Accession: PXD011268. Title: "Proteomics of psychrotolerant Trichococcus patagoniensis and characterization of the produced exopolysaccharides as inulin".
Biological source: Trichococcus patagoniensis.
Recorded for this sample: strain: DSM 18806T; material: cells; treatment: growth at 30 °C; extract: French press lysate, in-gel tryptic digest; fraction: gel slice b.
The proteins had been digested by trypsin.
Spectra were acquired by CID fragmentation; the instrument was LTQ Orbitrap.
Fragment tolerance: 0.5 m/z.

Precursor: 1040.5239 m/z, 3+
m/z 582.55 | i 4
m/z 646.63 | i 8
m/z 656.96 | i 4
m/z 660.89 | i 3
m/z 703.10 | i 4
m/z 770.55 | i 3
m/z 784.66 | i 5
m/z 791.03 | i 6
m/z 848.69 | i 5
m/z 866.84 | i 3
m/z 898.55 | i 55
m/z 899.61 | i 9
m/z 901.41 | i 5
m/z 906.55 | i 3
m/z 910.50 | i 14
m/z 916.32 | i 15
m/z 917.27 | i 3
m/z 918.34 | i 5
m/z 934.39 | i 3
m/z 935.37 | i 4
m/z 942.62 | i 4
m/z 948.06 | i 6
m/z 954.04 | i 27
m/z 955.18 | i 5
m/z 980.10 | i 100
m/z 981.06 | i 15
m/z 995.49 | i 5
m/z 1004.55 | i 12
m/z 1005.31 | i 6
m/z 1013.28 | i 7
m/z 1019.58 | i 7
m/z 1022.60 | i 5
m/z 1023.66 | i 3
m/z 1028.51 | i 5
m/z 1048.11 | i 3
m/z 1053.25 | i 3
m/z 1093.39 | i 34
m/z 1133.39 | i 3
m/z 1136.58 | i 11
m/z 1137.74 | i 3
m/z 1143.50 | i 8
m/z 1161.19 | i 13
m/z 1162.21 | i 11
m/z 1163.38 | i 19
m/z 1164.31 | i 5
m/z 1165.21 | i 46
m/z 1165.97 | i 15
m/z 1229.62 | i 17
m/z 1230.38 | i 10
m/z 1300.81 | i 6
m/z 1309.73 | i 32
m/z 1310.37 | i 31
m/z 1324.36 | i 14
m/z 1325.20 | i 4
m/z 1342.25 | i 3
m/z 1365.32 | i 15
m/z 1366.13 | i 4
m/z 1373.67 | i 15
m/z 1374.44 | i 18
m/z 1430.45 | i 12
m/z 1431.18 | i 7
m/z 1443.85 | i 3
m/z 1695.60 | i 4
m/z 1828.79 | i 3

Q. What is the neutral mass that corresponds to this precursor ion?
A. Subtract 1.00728 from the m/z and multiply the result by 3: 3118.550 Da.

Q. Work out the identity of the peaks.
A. y18^2 (980.10), y17^2 (898.55), y22^2 (1165.21), y20^2 (1093.39), y24^2 (1309.73), y26^3 (954.04), y12 (1163.38), y23^2 (1229.62), y25^2 (1373.67), y25^3 (916.32), b11 (1324.36), b10 (1161.19), y26^2 (1430.45), y21^2 (1136.58), b10 M+1 (1162.21), b10-H2O (1143.50), b6 (791.03), y12 M+1 (1164.31), b11 M+1 (1325.20), b8 (935.37), a10 (1133.39), b15 (1828.79)

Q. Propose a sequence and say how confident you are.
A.
1) IFIQC(+57.02)EGSLIYPMYIKPANM(+15.99)GSSVGISK 0.99

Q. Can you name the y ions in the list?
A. y12, y17, y18, y20, y21, y22, y23, y24, y25 and y26.